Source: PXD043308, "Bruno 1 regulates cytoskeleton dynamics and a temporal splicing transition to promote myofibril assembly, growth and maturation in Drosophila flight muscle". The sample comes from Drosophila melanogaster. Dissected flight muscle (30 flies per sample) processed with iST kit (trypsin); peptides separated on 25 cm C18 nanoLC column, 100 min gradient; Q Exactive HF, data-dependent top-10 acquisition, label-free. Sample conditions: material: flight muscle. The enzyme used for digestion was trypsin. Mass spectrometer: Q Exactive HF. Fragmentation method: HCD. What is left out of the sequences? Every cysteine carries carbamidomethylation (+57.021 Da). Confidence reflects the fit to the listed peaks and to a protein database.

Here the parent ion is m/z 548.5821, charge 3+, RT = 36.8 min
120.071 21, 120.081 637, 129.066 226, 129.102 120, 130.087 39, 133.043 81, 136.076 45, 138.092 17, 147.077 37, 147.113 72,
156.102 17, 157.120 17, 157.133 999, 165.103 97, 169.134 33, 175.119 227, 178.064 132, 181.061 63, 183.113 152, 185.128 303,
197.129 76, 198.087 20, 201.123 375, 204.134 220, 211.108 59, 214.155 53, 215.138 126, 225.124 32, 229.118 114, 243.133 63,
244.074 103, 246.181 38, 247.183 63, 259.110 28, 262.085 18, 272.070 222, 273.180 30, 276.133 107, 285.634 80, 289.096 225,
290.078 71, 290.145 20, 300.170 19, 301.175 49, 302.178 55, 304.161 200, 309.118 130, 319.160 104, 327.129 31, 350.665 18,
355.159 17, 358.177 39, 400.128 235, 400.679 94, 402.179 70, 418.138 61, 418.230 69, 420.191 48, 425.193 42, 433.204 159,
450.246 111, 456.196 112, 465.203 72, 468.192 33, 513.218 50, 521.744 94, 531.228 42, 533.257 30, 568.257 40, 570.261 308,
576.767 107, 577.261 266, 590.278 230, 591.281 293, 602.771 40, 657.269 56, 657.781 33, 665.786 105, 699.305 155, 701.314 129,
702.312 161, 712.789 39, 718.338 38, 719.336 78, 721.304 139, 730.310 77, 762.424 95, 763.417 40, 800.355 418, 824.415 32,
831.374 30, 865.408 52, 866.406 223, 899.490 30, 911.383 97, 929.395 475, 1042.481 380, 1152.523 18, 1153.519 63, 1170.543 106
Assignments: 175.119 y1+; 304.161 y2+; 433.204 y3+; 570.261 y4+; 285.634 y4++; 699.305 y5+; 800.355 y6+; 400.679 y6++; 929.395 y7+; 465.203 y7++; 1042.481 y8+; 521.744 y8++; 1170.543 y9+; 665.786 y10++; 730.310 y11++; 185.128 b2+; 911.383 y7-H2O+; 1152.523 y9-H2O+; 1153.519 y9-NH3+; 576.767 y9-H2O++; 577.261 y9-NH3++; 657.269 y10-NH3++; 721.304 y11-H2O++; 456.196 b4-H2O+; 157.133 a2+; 215.138 internal LE-CO; 225.124 internal LE-H2O; 243.133 internal LE; 262.085 internal EC-CO; 272.070 internal EC-H2O; 289.096 internal CQ; 290.078 internal EC; 400.128 internal ECQ-H2O; 402.179 internal CQL; 418.138 internal ECQ; 133.043 immonium C(cam)
ID: ALECQLETEHEER (prob. 0.99)
Elemental formula: C66H106N20O27S
Explained intensity: 53%
From protein: Myosin heavy chain-like, isoform B (Mhcl, Q8INC3)
Species: Drosophila melanogaster
Likely co-fragmented peptide: EVFQGDVDGK [z=2] - 147.113 y1+; 204.134 y2+; 229.118 b2+; 319.160 y3+; 418.230 y4+; 533.257 y5+; 590.278 y6+; 718.338 y7+; 865.408 y8+